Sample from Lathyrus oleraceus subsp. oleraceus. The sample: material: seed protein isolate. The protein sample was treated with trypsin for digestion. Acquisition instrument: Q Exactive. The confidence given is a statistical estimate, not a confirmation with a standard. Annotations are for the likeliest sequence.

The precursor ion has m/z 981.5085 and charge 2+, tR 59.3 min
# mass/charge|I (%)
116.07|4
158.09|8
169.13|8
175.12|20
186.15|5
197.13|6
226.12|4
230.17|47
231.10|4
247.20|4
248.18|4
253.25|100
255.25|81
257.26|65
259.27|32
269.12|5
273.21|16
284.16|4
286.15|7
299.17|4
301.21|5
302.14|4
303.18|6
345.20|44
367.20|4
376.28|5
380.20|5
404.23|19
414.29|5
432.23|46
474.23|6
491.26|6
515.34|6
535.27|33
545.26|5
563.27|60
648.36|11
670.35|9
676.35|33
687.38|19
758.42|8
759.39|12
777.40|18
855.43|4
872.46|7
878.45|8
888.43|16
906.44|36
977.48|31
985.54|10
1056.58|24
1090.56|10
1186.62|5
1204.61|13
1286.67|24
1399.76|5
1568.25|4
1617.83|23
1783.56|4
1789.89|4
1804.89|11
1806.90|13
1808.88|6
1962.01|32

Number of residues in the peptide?
The peptide has 16 residues.

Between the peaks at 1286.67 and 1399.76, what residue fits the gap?
A gap of 113.09 fits leucine or isoleucine (L/I), residue mass 113.08.

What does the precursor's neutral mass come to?
Multiplying (m/z − 1.00728) by 2 gives a neutral mass of 1961.002 Da.

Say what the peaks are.
563.27 -> b3, 230.17 -> intact tag, 432.23 -> b2, 345.20 -> b1, 906.44 -> b6, 676.35 -> b4, 535.27 -> a3, 1962.01 -> p, 977.48 -> b7, 1286.67 -> y12, 1056.58 -> y10, 1617.83 -> y15, 175.12 -> y1, 687.38 -> y6, 404.23 -> a2, 777.40 -> b5, 888.43 -> b6-H2O, 1204.61 -> b9, 759.39 -> b5-H2O, 648.36 -> a4, 1090.56 -> b8, 985.54 -> y9, 670.35 -> y6-NH3, 758.42 -> y7, 878.45 -> a6, 169.13 -> int(PV-CO), 158.09 -> y1-NH3, 286.15 -> y2-NH3, 872.46 -> y8, 197.13 -> int(PV), 303.18 -> y2, 474.23 -> y4-NH3, 491.26 -> y4, 545.26 -> b3-H2O, 1399.76 -> y13, 855.43 -> y8-NH3, 299.17 -> int(ALN), 231.10 -> int(TE), 302.14 -> int(TEA), 284.16 -> int(PVS)

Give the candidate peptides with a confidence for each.
(+229.16)-DSMITEALNAPVSTQR
Chance of being right: 0.99